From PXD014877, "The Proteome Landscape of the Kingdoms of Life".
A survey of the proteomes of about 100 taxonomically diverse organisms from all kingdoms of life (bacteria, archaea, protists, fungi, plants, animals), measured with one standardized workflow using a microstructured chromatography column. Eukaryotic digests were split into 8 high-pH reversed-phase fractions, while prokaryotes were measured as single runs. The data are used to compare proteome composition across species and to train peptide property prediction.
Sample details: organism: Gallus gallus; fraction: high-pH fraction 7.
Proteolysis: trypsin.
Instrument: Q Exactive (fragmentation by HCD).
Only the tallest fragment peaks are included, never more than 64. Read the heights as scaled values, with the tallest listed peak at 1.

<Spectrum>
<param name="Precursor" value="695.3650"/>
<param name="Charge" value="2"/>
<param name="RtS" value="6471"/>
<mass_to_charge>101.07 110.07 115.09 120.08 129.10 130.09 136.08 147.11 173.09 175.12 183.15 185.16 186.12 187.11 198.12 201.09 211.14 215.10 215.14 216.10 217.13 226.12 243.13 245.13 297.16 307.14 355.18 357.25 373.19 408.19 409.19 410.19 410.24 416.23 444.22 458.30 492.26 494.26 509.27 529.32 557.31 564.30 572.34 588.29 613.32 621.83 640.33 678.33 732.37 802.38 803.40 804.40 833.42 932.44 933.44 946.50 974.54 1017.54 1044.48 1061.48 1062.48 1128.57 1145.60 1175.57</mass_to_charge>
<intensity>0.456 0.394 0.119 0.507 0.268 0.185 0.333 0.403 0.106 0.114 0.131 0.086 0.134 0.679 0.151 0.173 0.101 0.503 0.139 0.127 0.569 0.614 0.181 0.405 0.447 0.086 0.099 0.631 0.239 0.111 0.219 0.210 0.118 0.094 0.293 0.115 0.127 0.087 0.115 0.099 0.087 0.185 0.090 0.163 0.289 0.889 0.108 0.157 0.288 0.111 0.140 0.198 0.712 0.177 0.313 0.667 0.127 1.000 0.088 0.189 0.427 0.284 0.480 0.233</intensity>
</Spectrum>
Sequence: FPQALTC(cam)NTPLK (99%)
Mods: carbamidomethylation on C7
Formula: C62H100N16O18S
Calculated monoisotopic mass: 1388.7122 Da
Precursor mass error: +2.3 ppm
Share of listed intensity explained: 64%
Backbone bonds with an ion: 10 of 11
Order not shown by the fragments: P10-L11
Labelled peaks: 147.11 -> y1, 357.25 -> y3, 458.30 -> y4, 572.34 -> y5, 732.37 -> y6, 833.42 -> y7, 946.50 -> y8, 1017.54 -> y9, 1145.60 -> y10, 621.83 -> y11²⁺, 245.13 -> b2, 373.19 -> b3, 444.22 -> b4, 557.31 -> b5, 129.10 -> y1-H2O, 130.09 -> y1-NH3, 1128.57 -> y10-NH3, 564.30 -> y10-H2O²⁺, 613.32 -> y11-NH3²⁺, 355.18 -> b3-H2O, 217.13 -> a2, 416.23 -> a4, 529.32 -> a5, 183.15 -> internal PL-CO, 198.12 -> internal PQ-CO, 211.14 -> internal PL, 215.14 -> internal LT, 226.12 -> internal PQ, 297.16 -> internal PQA, 410.24 -> internal PQAL, 101.07 -> immonium Q, 120.08 -> immonium F